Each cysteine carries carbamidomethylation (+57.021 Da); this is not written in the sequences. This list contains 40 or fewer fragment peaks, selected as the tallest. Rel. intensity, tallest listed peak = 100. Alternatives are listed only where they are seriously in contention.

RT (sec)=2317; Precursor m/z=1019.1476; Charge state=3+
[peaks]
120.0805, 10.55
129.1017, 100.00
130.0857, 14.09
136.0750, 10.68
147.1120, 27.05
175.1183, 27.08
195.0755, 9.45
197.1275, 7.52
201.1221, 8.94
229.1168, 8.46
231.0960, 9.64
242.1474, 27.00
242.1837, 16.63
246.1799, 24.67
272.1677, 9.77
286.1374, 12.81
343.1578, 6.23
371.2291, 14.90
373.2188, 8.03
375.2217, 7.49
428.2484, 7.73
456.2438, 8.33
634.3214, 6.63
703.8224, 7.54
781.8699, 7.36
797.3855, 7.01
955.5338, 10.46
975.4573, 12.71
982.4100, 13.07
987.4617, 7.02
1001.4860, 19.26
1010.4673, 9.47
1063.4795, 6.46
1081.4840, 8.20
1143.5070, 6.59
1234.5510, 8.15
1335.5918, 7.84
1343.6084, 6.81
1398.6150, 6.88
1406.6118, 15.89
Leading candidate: IKEGLTETTFEEDGVATGNHEYCVEVK
Confidence: 99%
Molecular formula: C131H203N33O49S
Monoisotopic mass: 3054.4128 Da
Precursor error: +2.7 ppm
Intensity explained: 58%
Bond coverage: 13 of 26
Measured neutral mass: 3054.421 Da
Assignments: 147.1120 [y1]; 246.1799 [y2]; 375.2217 [y3]; 634.3214 [y5]; 797.3855 [y6]; 1063.4795 [y8]; 1234.5510 [y10]; 1335.5918 [y11]; 1406.6118 [y12]; 703.8224 [y12^2]; 781.8699 [y14^2]; 242.1837 [b2]; 371.2291 [b3]; 428.2484 [b4]; 129.1017 [y1-H2O]; 130.0857 [y1-NH3]; 1398.6150 [y25-H2O^2]; 343.1578 [int(DGVA)]; 120.0805 [imm(F)]; 136.0750 [imm(Y)]

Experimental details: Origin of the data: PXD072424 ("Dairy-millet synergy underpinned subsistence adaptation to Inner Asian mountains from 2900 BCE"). Experimental condition: organism: Homo sapiens; material: dental calculus; extract: EDTA demineralization, FASP tryptic digest. Peptides were generated by digestion with trypsin. The instrument was Q Exactive HF.